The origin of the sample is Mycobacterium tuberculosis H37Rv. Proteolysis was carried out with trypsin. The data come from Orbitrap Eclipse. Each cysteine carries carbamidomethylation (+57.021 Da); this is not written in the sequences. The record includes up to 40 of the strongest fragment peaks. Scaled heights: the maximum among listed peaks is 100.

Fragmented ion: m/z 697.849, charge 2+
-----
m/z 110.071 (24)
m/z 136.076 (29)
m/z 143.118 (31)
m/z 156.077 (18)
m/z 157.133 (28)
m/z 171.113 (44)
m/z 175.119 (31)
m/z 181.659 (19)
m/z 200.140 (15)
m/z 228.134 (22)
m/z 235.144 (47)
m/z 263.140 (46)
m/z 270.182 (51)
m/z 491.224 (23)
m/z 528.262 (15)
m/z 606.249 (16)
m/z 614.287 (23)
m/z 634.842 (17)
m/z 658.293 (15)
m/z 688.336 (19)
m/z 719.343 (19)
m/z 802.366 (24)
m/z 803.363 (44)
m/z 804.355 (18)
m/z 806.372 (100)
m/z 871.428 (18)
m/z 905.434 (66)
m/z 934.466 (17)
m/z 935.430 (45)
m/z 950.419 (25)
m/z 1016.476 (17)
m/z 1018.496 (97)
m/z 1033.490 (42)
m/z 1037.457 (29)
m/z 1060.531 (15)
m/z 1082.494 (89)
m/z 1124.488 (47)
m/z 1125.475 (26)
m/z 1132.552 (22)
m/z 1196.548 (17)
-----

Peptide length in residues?
The peptide is 13 residues long.

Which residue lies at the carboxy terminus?
Arginine, written R.

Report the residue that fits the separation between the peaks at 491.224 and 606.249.
That is a gap of 115.025, so it matches aspartate (D) (residue mass 115.027).

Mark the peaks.
136.076 (immonium Y) | 175.119 (y1) | 235.144 (a2) | 263.140 (b2) | 491.224 (y5) | 606.249 (y6) | 719.343 (y7) | 806.372 (y8) | 905.434 (y9) | 1016.476 (y10-17) | 1033.490 (y10) | 1132.552 (y11)

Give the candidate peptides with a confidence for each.
VYVQVSLDGDGSR
P(correct): 99%
Next best: none close

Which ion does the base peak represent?
The peak at m/z 806.372 is the ion y8, which here means the last 8 residues (SLDGDGSR), charge 1+.